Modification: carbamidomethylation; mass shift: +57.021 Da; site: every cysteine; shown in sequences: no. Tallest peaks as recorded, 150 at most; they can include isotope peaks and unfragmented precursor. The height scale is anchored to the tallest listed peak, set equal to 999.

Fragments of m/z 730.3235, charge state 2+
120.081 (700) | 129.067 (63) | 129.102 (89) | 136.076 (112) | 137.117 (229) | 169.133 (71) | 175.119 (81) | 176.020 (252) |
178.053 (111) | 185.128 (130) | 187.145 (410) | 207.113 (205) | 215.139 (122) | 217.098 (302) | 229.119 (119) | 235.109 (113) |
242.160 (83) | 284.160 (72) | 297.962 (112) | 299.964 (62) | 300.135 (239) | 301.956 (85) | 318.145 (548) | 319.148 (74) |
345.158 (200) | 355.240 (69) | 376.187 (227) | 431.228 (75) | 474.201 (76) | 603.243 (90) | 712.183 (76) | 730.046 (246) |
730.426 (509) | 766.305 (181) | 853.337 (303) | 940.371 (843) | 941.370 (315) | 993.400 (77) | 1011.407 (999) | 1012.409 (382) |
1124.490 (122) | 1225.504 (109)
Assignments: 120.08 (F immonium), 136.08 (Y immonium), 185.13 (y1), 187.15 (internal TI-CO), 207.11 (a2), 215.14 (internal TI), 217.10 (b2-H2O), 235.11 (b2), 318.15 (b3-H2O), 319.15 (b3-H2O+i), 345.16 (y2), 431.23 (b4-H2O), 474.20 (y3), 603.24 (y4), 766.31 (y5), 853.34 (y6), 940.37 (y7), 941.37 (y7+i), 993.40 (y8-H2O), 1011.41 (y8), 1012.41 (y8+i), 1124.49 (y9)
Proposed sequence: FSTIASSYEECR[Label:13C(6)15N(4)], probability 99%
PTMs: a heavy SILAC label on R12; Molecular formula: C55[13C]6H92N12[15N]4O23S; Theoretical neutral mass: 1458.6325 Da; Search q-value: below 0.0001; Protein: Dipeptidyl peptidase 3 (DPP3, Q9NY33); Location: 499-510; Order not shown by the fragments: F1-S2

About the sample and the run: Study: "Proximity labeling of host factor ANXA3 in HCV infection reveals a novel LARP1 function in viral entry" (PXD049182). The sample: organism: Homo sapiens; hepatitis C virus; strain: Huh7.5; material: cell lysate streptavidin pull-down; extract: biotinylated proteins, streptavidin enrichment, in-gel trypsin digest. Protein cleavage by trypsin. Recorded with HCD fragmentation (instrument: Q Exactive).